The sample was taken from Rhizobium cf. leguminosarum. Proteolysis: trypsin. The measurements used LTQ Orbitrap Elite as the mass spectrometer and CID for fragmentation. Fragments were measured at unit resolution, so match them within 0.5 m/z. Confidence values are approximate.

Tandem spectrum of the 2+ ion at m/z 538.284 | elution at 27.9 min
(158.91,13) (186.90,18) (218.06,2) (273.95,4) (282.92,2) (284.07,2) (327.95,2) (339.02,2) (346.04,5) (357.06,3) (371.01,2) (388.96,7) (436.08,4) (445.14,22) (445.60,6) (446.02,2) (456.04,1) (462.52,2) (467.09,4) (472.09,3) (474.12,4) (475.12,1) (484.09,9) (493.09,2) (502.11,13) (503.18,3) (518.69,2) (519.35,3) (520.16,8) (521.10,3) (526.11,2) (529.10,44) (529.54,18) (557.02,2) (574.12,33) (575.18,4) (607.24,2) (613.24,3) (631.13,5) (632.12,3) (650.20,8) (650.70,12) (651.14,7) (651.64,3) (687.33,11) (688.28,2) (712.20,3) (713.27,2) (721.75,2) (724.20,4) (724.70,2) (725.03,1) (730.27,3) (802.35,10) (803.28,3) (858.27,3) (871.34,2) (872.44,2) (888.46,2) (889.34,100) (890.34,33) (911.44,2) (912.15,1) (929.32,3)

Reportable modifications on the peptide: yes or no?
Nope.

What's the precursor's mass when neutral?
The expression (m/z − 1.00728) × 2 evaluates to 1074.553 Da.

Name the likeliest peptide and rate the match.
SVSDIEVQAK
Confidence: 99%
Lower-ranked matches: nothing close

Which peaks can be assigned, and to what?
a2 (158.91), b2 (186.90), y2 (218.06), b3 (273.95), y3 (346.04), b4-H2O (371.01), b4 (388.96), y4 (445.14), a5 (474.12), b5-H2O (484.09), b5 (502.11), b5 iso1 (503.18), p-H2O 2+ (529.10), y5 (574.12), y5 iso1 (575.18), b6-H2O (613.24), b6 (631.13), b6 iso1 (632.12), y6 (687.33), y6 iso1 (688.28), b7-H2O (712.20), b7 (730.27), y7 (802.35), y7 iso1 (803.28), b8 (858.27), y8-H2O (871.34), y8 (889.34), y8 iso1 (890.34), b9 (929.32)